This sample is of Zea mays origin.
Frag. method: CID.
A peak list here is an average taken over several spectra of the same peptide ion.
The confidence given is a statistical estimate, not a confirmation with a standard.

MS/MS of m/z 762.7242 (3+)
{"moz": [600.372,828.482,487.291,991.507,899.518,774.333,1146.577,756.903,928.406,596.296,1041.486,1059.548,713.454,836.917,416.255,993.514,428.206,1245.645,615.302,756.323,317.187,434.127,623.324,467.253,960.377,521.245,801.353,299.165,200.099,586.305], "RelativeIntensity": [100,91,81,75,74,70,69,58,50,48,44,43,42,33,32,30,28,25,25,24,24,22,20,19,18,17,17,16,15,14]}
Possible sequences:
* AQVESVC(cam)PGIVSC(cam)ADILAVAAR (confident, 99%)
Mods: carbamidomethylation on C7 and carbamidomethylation on C13; Elemental formula: C96H164N28O32S2; Monoisotopic mass: 2285.1508 Da; Cleavages seen: 16 of 21; Protein: Peroxidase 66 (PER66, A5H454); Residues: 112-133
Interpreted peaks: 200.099: b2, 299.165: b3, 317.187: y3, 416.255: y4, 428.206: b4, 434.127: internal-SC(cam)AD, 487.291: y5, 596.296: b6-18, 600.372: y6, 623.324: y12^2, 713.454: y7, 756.323: b7-18, 756.903: y15^2, 774.333: b7, 828.482: y8, 836.917: y16^2, 899.518: y9, 928.406: b9, 1041.486: b10, 1059.548: y10, 1146.577: y11, 1245.645: y12